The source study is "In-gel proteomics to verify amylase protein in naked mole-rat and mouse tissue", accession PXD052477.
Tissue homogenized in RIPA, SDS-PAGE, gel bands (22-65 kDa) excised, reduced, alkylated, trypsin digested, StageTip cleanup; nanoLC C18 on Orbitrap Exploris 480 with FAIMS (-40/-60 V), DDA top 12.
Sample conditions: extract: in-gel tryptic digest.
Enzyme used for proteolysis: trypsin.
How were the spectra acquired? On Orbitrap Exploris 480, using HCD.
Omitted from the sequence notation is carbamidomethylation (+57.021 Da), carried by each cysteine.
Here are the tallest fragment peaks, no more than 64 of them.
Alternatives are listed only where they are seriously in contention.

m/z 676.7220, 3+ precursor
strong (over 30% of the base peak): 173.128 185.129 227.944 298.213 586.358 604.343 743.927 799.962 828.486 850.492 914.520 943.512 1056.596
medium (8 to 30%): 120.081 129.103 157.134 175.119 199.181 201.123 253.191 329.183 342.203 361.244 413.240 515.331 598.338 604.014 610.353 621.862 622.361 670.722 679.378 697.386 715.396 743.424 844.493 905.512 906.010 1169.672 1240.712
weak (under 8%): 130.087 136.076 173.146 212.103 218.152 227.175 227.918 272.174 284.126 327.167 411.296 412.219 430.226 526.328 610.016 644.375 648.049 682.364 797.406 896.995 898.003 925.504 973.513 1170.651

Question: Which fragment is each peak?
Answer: [(175.119, "y1 +R"), (515.331, "y4 +VQL"), (644.375, "y5 +E"), (844.493, "y7 +SL"), (621.862, "y10(2+) +RLE"), (679.378, "y11(2+) +D"), (743.424, "y12(2+) +K"), (799.962, "y13(2+) +L"), (850.492, "y14(2+) +T"), (914.520, "y15(2+) +Q"), (610.016, "y15(3+)"), (201.123, "b2 +SL"), (329.183, "b3 +Q"), (430.226, "b4 +T"), (905.512, "y15-18(2+)"), (906.010, "y15-17(2+)"), (412.219, "b4-18"), (925.504, "b8-17"), (173.128, "a2"), (670.722, "parent-18(3+)"), (342.203, "int LEV"), (610.353, "y15(3+) isotope"), (622.361, "y10(2+) isotope"), (743.927, "y12(2+) isotope")]

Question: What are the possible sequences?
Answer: SLQTLKDRLESLEVQLR - secure